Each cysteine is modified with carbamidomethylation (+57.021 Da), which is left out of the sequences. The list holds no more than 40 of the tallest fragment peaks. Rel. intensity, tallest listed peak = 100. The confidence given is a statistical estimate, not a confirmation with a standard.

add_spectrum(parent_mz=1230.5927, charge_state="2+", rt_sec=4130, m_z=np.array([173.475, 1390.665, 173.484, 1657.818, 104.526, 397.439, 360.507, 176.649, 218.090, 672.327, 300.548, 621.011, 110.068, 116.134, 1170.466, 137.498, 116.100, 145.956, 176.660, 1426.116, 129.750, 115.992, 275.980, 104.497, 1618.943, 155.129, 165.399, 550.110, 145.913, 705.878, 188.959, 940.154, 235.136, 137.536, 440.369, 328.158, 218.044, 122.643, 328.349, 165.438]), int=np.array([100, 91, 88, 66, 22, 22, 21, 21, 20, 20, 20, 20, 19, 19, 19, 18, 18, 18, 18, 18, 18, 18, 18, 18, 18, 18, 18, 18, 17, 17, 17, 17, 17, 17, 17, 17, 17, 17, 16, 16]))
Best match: AGEDTVVMPAVPASAEGTGFTEAPR
Confidence in the match: low
Neutral mass: 2459.171 Da
Fragment assignments: {"y14": 1390.665, "y17": 1657.818, "b7": 672.327}

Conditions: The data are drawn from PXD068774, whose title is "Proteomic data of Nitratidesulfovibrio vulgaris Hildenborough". The sample was sourced from Nitratidesulfovibrio vulgaris str. Hildenborough. Sample conditions: strain: Hildenborough DSM 644; material: whole cell pellet; treatment: no sulfamethoxazole; dose: 0 µM; medium: hydrogen, acetate, sulfate; time: day 31, late stationary phase; extract: tryptic digest of crude extract. Cleaved with trypsin. Spectra from Orbitrap Fusion, fragmentation method HCD.